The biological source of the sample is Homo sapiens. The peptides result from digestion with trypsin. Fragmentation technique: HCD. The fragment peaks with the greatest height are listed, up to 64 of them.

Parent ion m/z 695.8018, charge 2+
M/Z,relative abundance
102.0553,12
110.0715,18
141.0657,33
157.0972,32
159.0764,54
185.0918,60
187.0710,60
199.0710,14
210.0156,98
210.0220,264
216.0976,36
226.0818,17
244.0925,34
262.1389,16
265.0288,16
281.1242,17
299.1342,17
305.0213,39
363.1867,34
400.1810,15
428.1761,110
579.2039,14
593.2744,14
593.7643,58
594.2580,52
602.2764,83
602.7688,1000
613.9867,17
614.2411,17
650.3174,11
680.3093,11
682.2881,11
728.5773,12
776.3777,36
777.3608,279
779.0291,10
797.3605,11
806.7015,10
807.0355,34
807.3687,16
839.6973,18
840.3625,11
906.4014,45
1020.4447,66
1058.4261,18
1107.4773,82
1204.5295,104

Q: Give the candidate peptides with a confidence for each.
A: GEPSNEPSTETN[Deamidated]K
Match confidence: very high

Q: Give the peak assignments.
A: 102.0553: imm E, 157.0972: int PS-CO, 159.0764: a2, 185.0918: int PS, 187.0710: b2, 216.0976: int NE-CO, 226.0818: int NE-H2O, 244.0925: int NE, 262.1389: y2, 281.1242: int PSN-H2O, 299.1342: int PSN, 363.1867: y3, 428.1761: int EPSN, 593.2744: y5, 593.7643: y11-H2O^2, 594.2580: y11-NH3^2, 602.7688: y11^2, 614.2411: b6, 680.3093: y6, 777.3608: y7, 906.4014: y8, 1020.4447: y9, 1107.4773: y10, 1204.5295: y11

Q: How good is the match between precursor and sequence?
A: The deviation from the calculated m/z of 695.8021 is -0.4 ppm.

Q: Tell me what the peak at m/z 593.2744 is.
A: For m/z 593.2744, the assignment is y5: the last 5 residues (TETNK), charge 1+.